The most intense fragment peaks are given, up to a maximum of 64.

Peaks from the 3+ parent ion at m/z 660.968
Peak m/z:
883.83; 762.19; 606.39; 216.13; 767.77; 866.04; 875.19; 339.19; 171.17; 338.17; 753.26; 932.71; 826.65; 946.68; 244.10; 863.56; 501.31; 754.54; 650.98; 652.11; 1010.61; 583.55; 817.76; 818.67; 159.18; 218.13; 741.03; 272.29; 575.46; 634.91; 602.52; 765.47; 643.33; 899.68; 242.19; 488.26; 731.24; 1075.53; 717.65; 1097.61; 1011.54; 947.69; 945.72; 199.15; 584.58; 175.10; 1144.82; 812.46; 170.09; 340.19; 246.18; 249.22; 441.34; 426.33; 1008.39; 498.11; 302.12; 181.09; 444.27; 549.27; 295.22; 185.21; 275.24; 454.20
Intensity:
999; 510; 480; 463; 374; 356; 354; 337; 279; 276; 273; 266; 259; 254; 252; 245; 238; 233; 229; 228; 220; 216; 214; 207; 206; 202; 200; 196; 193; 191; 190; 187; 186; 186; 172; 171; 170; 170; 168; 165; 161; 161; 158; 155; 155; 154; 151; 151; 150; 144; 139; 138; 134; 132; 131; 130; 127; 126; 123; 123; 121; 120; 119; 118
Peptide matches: {"TNNESSNHSFGSLGSLSDK": "99%"}
Molecular formula: C80H125N25O34; Intensity explained: 30%; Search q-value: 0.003; Peptide ends: one end was not made by the enzyme; Residues whose order the peaks leave open: T1-N2, S5-H8, G11-L13, S15-K19
Peaks accounted for: 549.27 (y(5)), 275.24 (y(5)^2+), 606.39 (y(6)), 863.56 (y(9)), 1010.61 (y(10)), 1097.61 (y(11)), 762.19 (y(15)^2+), 826.65 (y(16)^2+), 883.83 (y(17)^2+), 216.13 (b(2)), 199.15 (b(2)-17), 441.34 (b(4)-18), 302.12 (a(3)), 1011.54 (y(10) isotope)

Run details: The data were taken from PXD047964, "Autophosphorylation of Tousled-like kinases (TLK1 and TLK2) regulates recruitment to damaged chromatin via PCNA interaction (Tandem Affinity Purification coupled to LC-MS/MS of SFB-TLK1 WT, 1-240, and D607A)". This one is from Homo sapiens. Experimental condition: strain: HEK293T; material: cells; treatment: tandem affinity purification with SFB-TLK1 bait; extract: streptavidin and S-protein affinity purified complexes. The peptides come from proteins digested with trypsin. Instrument | Orbitrap Fusion Lumos. The fragment scans are low resolution (about ±0.5 m/z).